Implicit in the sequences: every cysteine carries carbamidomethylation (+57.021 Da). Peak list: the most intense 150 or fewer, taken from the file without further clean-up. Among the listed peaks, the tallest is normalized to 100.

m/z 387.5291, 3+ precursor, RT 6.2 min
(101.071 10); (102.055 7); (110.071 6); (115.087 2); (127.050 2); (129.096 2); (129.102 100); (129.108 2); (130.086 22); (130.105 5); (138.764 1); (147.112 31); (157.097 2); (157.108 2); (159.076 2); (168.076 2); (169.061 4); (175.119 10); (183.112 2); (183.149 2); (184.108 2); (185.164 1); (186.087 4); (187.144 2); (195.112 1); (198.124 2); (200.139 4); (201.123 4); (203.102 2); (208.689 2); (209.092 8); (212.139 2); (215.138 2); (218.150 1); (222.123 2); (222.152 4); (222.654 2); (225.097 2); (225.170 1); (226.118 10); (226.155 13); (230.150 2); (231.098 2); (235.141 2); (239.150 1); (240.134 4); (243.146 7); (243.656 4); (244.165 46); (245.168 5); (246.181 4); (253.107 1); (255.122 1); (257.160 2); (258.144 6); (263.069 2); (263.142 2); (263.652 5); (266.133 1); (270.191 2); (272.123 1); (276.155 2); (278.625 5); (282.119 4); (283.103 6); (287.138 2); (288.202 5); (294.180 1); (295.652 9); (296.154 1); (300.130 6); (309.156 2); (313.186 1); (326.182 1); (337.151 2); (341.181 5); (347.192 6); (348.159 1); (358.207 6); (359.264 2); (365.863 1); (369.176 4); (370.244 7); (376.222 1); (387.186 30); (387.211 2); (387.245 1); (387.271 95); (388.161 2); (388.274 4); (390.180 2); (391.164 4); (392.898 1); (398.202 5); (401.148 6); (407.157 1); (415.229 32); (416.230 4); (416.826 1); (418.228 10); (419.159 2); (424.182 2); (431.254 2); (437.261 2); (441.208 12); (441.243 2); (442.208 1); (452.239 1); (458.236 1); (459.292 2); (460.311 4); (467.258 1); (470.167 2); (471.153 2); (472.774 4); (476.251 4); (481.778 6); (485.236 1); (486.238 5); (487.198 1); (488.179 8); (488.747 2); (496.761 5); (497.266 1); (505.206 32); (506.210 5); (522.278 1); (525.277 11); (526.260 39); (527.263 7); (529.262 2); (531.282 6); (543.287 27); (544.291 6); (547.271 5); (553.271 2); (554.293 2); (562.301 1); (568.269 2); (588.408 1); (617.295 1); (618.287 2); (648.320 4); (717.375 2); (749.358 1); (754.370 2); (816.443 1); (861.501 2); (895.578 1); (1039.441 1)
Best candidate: NKM[Oxidation]DIQGNPK
Confidence in the match: near certain, 99%
Molecular formula: C47H81N15O17S; Share of listed intensity explained: 50%; Bond coverage: 8 of 9; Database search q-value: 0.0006; Protein: Myosin-binding protein H-like (MYBPHL, A2RUH7); Organism: Homo sapiens
What each peak is:
101.07: immonium Q
129.10: y1-H2O
130.09: y1-NH3
130.11: y1-H2O isotope
147.11: y1
226.12: b2-NH3
226.16: y2-H2O
243.15: b2
244.17: y2
245.17: y2 isotope
253.11: b4^2+
300.13: int(QGN)
326.18: b3-CH4SO
341.18: y3-NH3
358.21: y3
390.18: b3
391.16: int(KM[Oxidation]D)
398.20: y4-NH3
415.23: y4
416.23: y4 isotope
441.21: b4-CH4SO
442.21: b4-CH4SO isotope
487.20: b4-H2O
488.18: b4-NH3
505.21: b4
506.21: b4 isotope
526.26: y5-NH3
527.26: y5-NH3 isotope
543.29: y5
544.29: y5 isotope
554.29: b5-CH4SO
618.29: b5
754.37: y7-NH3

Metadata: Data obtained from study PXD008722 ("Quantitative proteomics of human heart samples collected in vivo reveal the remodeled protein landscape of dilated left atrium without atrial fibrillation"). Organism(s): Homo sapiens. Recorded for this sample: material: right atrium biopsy; clinical group: mitral valve regurgitation; fraction: 3. Protease used: trypsin. MS instrument: Q Exactive | fragmentation: HCD.